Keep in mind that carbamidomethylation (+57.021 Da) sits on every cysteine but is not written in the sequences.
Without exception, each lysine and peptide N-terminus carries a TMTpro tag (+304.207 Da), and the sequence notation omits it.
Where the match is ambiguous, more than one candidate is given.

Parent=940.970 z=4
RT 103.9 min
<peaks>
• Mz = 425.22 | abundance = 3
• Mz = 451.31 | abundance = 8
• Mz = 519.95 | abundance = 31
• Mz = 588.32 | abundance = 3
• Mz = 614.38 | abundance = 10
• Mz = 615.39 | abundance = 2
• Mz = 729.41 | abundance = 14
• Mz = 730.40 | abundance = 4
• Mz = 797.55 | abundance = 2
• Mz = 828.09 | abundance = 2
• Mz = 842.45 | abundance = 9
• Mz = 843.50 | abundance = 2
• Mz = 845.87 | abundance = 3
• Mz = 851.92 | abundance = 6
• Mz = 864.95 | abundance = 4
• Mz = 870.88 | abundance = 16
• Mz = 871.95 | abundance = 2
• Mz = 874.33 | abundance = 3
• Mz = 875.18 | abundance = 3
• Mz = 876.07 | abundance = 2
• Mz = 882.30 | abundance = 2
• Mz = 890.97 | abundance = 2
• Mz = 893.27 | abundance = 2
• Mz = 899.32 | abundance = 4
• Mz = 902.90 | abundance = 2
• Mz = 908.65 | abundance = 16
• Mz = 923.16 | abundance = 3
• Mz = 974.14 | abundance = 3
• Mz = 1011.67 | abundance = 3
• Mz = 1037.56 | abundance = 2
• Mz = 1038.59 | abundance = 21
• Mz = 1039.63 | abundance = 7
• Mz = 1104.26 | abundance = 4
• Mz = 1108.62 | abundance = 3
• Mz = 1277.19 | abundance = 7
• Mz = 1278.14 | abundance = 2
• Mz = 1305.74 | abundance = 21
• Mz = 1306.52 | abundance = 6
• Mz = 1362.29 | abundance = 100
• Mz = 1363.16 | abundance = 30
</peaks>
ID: EFTDLMIEMEDQTNDVHEAGIPVLDYK (strong)
PTMs: only the fixed ones
Share of listed intensity explained: 65%
Bond coverage: 8 of 26
Precursor neutral mass: 3759.851 Da
Ion assignments:
- y1, 451.31
- y2, 614.38
- y3, 729.41
- y4, 842.45
- y6, 1038.59
- y6^2+, 519.95
- b16^2+, 1108.62
- b19^2+, 1277.19
- b20^2+, 1305.74
- b21^2+, 1362.29
- y2 13C, 615.39
- y3 13C, 730.40
- y4 13C, 843.50
- y6 13C, 1039.63

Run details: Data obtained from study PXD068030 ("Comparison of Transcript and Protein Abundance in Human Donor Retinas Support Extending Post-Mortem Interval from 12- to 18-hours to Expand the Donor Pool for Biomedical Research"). The sample material stems from Homo sapiens. Proteolysis was carried out with trypsin. Instrument: Orbitrap Eclipse; fragmentation: CID. Low-resolution MS/MS; allow 0.5 m/z on fragment masses.